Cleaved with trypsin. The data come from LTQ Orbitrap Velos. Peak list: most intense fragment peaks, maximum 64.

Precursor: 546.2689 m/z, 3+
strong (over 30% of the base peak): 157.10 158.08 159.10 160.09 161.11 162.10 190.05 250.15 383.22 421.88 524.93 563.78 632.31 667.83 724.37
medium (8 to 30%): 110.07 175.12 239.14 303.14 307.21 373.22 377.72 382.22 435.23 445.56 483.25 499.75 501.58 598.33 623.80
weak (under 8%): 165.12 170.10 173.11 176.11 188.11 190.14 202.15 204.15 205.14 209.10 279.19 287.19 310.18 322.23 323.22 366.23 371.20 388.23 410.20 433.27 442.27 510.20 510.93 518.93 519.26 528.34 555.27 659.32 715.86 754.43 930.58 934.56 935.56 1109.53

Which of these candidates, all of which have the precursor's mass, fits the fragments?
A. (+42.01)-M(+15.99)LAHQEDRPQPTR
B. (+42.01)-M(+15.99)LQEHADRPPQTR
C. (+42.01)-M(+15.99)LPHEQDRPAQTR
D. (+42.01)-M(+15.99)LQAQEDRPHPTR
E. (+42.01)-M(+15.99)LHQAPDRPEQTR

(+42.01)-M(+15.99)LAHQEDRPQPTR (A). Count the b and y ions that match: 13 for A, 9 for B, 5 for C, 7 for D and 6 for E.

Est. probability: 0.99
Fragment annotation: y10++ 632.31, y11++ 667.83, b1+ 190.05, y9++ 563.78, prec-CH4SO+++ 524.93, y12++ 724.37, y10+++ 421.88, b2+ 303.14, immonium H 110.07, y6++ 377.72, y11+++ 445.56, y5+ 598.33, y8++ 499.75, y7++ 435.23, y10-NH3++ 623.80, y12+++ 483.25, b2-CH4SO+ 239.14, y1+ 175.12, y3+ 373.22, y9-NH3++ 555.27, b3-CH4SO+ 310.18, y11-NH3++ 659.32, y12-NH3++ 715.86, y6+ 754.43, int(HQED) 510.20, y9-NH3+ 1109.53